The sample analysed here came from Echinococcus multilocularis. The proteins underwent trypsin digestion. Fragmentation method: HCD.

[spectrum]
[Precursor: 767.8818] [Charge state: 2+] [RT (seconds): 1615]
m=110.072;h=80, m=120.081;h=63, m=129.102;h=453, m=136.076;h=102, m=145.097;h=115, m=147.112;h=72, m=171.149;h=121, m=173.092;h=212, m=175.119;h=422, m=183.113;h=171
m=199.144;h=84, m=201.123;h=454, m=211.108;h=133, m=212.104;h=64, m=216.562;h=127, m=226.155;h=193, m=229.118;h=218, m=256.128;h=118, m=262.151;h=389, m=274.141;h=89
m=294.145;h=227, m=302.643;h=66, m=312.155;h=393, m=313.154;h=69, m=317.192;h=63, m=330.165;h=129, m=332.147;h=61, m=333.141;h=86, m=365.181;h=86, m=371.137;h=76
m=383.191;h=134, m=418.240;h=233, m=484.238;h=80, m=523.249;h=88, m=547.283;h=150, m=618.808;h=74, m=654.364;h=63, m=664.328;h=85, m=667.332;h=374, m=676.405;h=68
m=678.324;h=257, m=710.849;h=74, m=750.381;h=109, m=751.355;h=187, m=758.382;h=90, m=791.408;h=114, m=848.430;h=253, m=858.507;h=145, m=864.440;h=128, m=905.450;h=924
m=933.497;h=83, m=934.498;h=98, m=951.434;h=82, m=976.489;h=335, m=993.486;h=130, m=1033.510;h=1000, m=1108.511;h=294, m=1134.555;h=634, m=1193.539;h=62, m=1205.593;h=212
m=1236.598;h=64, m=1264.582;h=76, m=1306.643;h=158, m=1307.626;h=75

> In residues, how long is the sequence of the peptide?
16 residues in total.

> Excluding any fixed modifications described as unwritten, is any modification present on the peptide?
Nope.

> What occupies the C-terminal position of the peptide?
Arginine (R).

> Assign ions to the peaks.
{"175.119": "y1 +R", "317.192": "y3 +AA", "418.240": "y4 +T", "547.283": "y5 +E", "678.324": "y6 +M", "791.408": "y7 +L", "848.430": "y8 +G", "905.450": "y9 +G", "976.489": "y10 +A", "1033.510": "y11 +G", "1134.555": "y12 +T", "1205.593": "y13 +A", "1306.643": "y14 +T", "229.118": "b2 +EV", "330.165": "b3 +T", "211.108": "b2-18", "312.155": "b3-18", "383.191": "b4-18", "484.238": "b5-18", "201.123": "a2", "145.097": "int(TA-28)", "173.092": "int(TA)", "256.128": "int(TAT-18)", "274.141": "int(TAT)"}

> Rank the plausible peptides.
EVTATGAGGLMETAAR (confidence 99%)